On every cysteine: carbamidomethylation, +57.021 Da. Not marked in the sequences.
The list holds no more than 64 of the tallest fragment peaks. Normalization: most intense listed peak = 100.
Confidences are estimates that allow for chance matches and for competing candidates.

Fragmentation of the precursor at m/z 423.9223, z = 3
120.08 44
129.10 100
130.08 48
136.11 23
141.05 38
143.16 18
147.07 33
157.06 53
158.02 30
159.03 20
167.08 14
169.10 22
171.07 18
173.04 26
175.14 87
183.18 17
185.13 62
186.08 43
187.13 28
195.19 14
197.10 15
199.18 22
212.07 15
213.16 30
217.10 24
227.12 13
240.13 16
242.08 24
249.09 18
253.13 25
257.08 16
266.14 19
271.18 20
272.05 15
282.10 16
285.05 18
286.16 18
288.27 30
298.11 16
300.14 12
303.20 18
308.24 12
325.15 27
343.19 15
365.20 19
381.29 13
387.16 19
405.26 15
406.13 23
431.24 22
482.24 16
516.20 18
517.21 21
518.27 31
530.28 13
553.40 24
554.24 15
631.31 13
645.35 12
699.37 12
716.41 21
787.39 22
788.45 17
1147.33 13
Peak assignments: 147.07 -> y_1 | 303.20 -> y_3 | 431.24 -> y_4 | 716.41 -> y_7 | 787.39 -> y_8 | 257.08 -> b_3 | 286.16 -> y_3-NH3 | 169.10 -> b_2-NH3 | 553.40 -> b_12-H2O 2+ | 129.10 -> y_1-H2O or b_3 2+
Top hit: ANALLADGLKGVK
Confidence in the match: very strong
Modifications: none
Mass error: -0.1 ppm
Backbone bonds with an ion: 6 of 12
Taxon: Escherichia coli
Measured neutral mass: 1268.745 Da

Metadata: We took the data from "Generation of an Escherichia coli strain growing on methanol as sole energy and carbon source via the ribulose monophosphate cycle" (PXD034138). Organism: Escherichia coli. Sample conditions: material: cells. Digest: trypsin. Measurements were performed with Orbitrap Fusion Lumos as the instrument. Fragment m/z values are accurate only to about 0.5.